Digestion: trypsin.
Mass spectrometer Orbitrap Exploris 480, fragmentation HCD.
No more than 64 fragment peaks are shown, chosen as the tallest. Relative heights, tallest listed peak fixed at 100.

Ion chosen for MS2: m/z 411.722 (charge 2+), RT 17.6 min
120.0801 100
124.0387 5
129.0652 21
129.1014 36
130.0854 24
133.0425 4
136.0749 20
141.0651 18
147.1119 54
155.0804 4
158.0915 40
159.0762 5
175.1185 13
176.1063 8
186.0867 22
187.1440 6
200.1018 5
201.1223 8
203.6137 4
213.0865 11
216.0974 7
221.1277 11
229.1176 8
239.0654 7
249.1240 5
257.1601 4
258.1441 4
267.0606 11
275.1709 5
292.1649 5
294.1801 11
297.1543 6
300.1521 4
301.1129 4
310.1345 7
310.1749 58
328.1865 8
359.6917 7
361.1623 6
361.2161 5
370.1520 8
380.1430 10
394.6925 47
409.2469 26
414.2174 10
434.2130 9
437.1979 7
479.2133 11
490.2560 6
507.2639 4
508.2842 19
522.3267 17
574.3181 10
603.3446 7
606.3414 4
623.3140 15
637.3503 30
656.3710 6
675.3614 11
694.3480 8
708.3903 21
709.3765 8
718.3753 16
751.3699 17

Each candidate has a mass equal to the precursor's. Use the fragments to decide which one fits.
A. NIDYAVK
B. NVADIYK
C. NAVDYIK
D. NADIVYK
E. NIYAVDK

D, namely NADIVYK.

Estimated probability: 99%
Peak identities:
310.1749 → y2
147.1119 → y1
158.0915 → a2
129.1014 → y1-H2O
637.3503 → y5
409.2469 → y3
130.0854 → y1-NH3
186.0867 → b2
708.3903 → y6
136.0749 → imm Y
522.3267 → y4
328.1865 → internal-DIV
292.1649 → y2-H2O
300.1521 → internal-ADI
301.1129 → b3